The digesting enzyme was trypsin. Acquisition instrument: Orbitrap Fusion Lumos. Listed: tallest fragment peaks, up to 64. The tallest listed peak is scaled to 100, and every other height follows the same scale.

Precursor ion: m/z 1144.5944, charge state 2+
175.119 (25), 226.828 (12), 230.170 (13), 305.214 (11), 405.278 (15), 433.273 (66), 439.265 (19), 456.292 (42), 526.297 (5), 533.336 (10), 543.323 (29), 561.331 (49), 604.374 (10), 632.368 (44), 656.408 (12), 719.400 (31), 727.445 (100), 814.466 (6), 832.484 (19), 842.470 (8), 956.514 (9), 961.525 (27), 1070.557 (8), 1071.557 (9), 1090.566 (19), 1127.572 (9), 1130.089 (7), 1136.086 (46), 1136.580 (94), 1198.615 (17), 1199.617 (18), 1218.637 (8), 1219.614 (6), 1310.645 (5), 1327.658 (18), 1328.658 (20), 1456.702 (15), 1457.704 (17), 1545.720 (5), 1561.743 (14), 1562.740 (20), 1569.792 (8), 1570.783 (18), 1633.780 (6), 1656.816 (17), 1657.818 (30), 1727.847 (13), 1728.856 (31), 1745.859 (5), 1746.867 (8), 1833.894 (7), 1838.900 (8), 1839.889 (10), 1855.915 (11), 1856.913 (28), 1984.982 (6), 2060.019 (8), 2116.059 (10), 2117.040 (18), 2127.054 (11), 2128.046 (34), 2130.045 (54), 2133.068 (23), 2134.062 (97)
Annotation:
175.119,y1+
456.292,y4+
543.323,y5+
656.408,y6+
727.445,y7+
842.470,y8+
956.514,y9+
1070.557,y10+
1198.615,y11+
1327.658,y12+
1456.702,y13+
1569.792,y14+
1656.816,y15+
1727.847,y16+
1855.915,y17+
433.273,b1+
561.331,b2+
632.368,b3+
719.400,b4+
832.484,b5+
961.525,b6+
1090.566,b7+
1218.637,b8+
1561.743,b11+
1745.859,b13+
439.265,y4-NH3+
526.297,y5-NH3+
1838.900,y17-NH3+
814.466,b5-H2O+
405.278,a1+
533.336,a2+
604.374,a3+
1136.086,parent-NH3++
305.214,whole tag
1071.557,y10+ iso1
1136.580,parent-NH3++ iso1
1199.617,y11+ iso1
1328.658,y12+ iso1
1457.704,y13+ iso1
1562.740,b11+ iso1
1657.818,y15+ iso1
1746.867,b13+ iso1
1839.889,y17-NH3+ iso1
Ranked matches:
1. [TMTpro]-QQASLEEQNNDALSPAIR, probability 0.99
PTMs: a TMTpro tag on the N-terminus; Calculated mass: 2287.1729 Da; Intensity explained: 71%; Bond coverage: 15 of 17